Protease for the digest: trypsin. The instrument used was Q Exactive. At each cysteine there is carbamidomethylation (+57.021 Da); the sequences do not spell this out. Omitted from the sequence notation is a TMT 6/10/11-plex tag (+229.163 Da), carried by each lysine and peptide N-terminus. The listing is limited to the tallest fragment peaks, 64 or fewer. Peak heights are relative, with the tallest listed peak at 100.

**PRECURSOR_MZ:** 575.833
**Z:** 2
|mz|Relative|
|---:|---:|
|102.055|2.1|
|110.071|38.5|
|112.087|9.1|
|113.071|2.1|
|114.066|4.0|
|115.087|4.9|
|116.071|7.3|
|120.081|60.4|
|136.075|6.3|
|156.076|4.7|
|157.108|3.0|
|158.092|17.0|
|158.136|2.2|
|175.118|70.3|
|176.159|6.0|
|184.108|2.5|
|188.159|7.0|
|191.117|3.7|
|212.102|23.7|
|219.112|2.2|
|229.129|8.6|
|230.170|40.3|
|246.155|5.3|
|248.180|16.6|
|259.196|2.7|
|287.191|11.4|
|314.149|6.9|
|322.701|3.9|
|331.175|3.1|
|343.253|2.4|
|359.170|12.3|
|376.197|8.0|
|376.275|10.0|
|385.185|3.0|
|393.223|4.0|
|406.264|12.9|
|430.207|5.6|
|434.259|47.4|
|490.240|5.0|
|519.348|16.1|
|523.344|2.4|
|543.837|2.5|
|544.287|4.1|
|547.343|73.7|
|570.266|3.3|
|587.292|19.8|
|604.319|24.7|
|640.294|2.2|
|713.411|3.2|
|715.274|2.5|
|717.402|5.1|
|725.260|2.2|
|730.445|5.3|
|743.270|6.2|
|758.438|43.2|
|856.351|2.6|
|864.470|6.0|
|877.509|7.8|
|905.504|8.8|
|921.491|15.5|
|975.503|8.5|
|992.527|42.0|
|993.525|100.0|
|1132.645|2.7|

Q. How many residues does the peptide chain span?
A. 8 residues.

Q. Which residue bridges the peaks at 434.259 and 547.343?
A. Measured gap 113.084 versus residue mass 113.084: a match to leucine or isoleucine (L/I).

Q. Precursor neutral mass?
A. Take the m/z, subtract 1.00728, multiply what remains by 2, and you get 1149.651 Da.

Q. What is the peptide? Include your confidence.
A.
1) GFIPNFAR (almost certain)

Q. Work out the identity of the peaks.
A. 112.087 (R-NH3 immonium); 120.081 (F immonium); 157.108 (y1-H2O); 158.092 (y1-NH3); 175.118 (y1); 184.108 (internal PN-CO); 191.117 (internal FA-CO); 212.102 (internal PN); 219.112 (internal FA); 229.129 (y2-NH3); 230.170 (intact tag); 246.155 (y2); 259.196 (a1); 287.191 (b1); 359.170 (internal PNF); 376.197 (y3-NH3); 393.223 (y3); 406.264 (a2); 430.207 (internal PNFA); 434.259 (b2); 490.240 (y4-NH3); 519.348 (a3); 547.343 (b3); 587.292 (y5-NH3); 604.319 (y5); 717.402 (y6); 730.445 (a5); 758.438 (b5); 864.470 (y7); 877.509 (a6); 905.504 (b6)

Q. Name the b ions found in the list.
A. b1, b2, b3, b5 and b6.

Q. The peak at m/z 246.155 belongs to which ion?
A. The ion observed at m/z 246.155 is y2. It represents the last 2 residues (AR), charge 1+.